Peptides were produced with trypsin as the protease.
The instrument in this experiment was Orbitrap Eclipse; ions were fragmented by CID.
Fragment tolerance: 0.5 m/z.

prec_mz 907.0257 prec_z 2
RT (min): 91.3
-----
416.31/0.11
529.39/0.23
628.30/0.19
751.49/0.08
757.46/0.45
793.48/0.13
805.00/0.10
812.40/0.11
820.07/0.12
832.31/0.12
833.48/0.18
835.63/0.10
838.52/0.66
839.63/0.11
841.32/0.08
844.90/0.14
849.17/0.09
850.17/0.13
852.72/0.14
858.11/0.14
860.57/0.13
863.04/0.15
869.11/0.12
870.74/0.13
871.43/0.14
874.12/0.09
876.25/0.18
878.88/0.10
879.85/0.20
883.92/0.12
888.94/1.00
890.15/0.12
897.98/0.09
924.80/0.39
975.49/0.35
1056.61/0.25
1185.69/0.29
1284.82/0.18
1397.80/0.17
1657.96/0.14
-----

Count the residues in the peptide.
Peptide length = 11 residues.

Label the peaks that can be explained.
838.52 [y5] | 757.46 [b4] | 975.49 [b6] | 1185.69 [y8] | 1056.61 [y7] | 529.39 [b2] | 628.30 [b3] | 1284.82 [y9] | 1397.80 [y10] | 416.31 [b1] | 839.63 [y5 isotope] | 897.98 [prec-H2O^2+]

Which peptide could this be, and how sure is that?
(tmt)-WLVEFAPAFFK(tmt)
Confidence: firm, 99%
Not ruled out: nothing close

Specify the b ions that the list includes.
b1, b2, b3, b4 and b6.

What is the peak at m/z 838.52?
For m/z 838.52, the assignment is y5: the last 5 residues (PAFFK), charge 1+.